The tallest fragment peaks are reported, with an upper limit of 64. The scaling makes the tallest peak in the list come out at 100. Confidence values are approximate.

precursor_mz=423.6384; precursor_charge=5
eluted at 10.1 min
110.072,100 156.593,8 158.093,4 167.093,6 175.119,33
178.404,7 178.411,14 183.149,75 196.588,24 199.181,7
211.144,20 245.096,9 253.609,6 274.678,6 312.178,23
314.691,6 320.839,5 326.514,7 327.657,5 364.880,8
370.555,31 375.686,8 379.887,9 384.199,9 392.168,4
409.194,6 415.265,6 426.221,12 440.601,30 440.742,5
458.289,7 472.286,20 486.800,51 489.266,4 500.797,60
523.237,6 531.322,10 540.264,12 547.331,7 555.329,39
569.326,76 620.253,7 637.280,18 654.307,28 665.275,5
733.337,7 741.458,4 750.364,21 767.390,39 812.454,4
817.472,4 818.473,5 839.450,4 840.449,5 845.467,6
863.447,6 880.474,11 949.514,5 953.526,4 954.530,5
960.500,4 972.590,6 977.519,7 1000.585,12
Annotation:
110.07,imm. H
156.59,y2^2
158.09,y1-NH3
175.12,y1
183.15,PL-CO internal
211.14,PL internal
274.68,b2^2
312.18,y2
314.69,b3-NH3^2
326.51,y8^3
327.66,y5^2
375.69,y6-NH3^2
379.89,b8^3
384.20,y6^2
409.19,y3-NH3
415.27,b5^2
426.22,y3
440.74,y7^2
472.29,b6^2
489.27,y8^2
500.80,b7^2
523.24,y4-NH3
531.32,b2-NH3
540.26,y4
569.33,b8^2
637.28,y5-NH3
654.31,y5
741.46,b4-NH3
750.36,y6-NH3
767.39,y6
863.45,y7-NH3
880.47,y7
960.50,y8-NH3
972.59,a7
977.52,y8
1000.59,b7
ID: [TMTpro]-SRPLANGHPILNNNHR, confident, 99%
PTMs: a TMTpro tag on the N-terminus
Theoretical neutral mass: 2113.1578 Da
Precursor error: -1.0 ppm
Intensity explained: 68%
Bond coverage: 12 of 15
Protein match: Ceramide synthase 2 (CERS2, Q96G23)

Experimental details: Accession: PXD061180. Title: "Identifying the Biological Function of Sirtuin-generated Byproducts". The analysed material came from Homo sapiens. Sample conditions: strain: HCT116; material: cell lysate; extract: soluble fraction after 48-58 °C heat gradient; multiplexed treatments: water control, O-acetyl-ADP-ribose, ADP-ribose, nicotinamide, NAD, AMP (1 mM each). Enzyme used for proteolysis: trypsin. The mass spectrometer used was Orbitrap Fusion Lumos, with HCD as the fragmentation method.